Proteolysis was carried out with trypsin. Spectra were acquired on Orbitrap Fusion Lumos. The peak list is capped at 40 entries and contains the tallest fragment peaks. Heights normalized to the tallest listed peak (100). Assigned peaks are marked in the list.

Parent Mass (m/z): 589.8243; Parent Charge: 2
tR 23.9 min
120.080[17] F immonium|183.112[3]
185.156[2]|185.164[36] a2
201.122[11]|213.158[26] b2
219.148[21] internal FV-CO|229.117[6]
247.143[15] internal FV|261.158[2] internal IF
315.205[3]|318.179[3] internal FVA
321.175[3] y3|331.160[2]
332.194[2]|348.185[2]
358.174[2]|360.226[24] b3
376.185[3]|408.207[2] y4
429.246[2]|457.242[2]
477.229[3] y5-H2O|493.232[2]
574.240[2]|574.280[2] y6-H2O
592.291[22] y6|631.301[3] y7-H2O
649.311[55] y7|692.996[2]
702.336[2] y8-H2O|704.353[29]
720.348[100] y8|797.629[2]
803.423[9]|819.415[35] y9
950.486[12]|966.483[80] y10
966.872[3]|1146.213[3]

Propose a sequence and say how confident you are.
VIFVAGPSSSSK
Confidence: high

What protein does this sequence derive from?
Uridine kinase (SS50377_10786, V6LXG7), residues 370 to 381; it is shared, with other genes numbering 1.

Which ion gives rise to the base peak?
The ion at m/z 720.348 is y8, corresponding to the last 8 residues (AGPSSSSK), charge 1+.

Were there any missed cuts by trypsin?
No site was missed.